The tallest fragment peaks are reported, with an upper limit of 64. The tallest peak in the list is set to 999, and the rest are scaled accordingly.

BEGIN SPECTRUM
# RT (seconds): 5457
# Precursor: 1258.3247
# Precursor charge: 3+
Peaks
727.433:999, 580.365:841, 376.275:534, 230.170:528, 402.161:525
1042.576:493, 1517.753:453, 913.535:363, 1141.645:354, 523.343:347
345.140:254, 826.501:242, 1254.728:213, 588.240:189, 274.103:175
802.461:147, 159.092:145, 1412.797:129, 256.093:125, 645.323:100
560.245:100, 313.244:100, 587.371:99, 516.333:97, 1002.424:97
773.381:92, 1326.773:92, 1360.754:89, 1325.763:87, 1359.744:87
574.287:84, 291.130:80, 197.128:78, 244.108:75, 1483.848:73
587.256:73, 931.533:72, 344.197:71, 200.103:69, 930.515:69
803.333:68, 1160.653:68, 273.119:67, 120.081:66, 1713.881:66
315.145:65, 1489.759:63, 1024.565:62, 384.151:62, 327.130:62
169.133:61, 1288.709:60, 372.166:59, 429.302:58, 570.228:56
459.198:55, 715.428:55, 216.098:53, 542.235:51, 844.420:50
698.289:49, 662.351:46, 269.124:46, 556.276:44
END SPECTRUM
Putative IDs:
1. (ac)-SSGAGWQSQASAK(tmt)PVFTEAQASALVESVFGFK(tmt) (prob. 99%)
Error: +0.2 ppm
Bond coverage: 19 of 31
Organism: Mus musculus
Observed mass: 3771.952 Da
Annotated peaks: 120.081 is immonium F, 159.092 is immonium W, 169.133 is int(PV-CO), 197.128 is int(PV), 200.103 is int(QA), 216.098 is int(QS), 230.170 is tag ion, 244.108 is int(GW), 256.093 is b3-H2O, 273.119 is int(SGAG), 274.103 is b3, 315.145 is int(WQ), 327.130 is b4-H2O, 344.197 is int(PVF), 345.140 is b4, 372.166 is int(GWQ), 376.275 is y1, 384.151 is b5-H2O, 402.161 is b5, 429.302 is int(AK(tmt)), 459.198 is int(GWQS), 516.333 is int(SAK(tmt)), 523.343 is y2, 560.245 is a6, 570.228 is b6-H2O, 574.287 is int(PVFTE), 580.365 is y3, 587.371 is int(ASAK(tmt)), 588.240 is b6, 645.323 is int(PVFTEA), 698.289 is b7-H2O, 727.433 is y4, 803.333 is b8, 826.501 is y5, 913.535 is y6, 1002.424 is b10, 1024.565 is y7-H2O, 1042.576 is y7, 1141.645 is y8, 1254.728 is y9, 1325.763 is y10, 1326.773 is y10 isotope, 1412.797 is y11, 1489.759 is a13, 1517.753 is b13, 1713.881 is b15

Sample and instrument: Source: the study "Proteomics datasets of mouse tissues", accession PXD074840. The sample material stems from Mus musculus. Recorded for this sample: strain: C57BL/6N; sex: male and female mixed in TMT set. The peptides come from proteins digested with trypsin. For these measurements the instrument was Orbitrap Exploris 240 and fragmentation was done by HCD.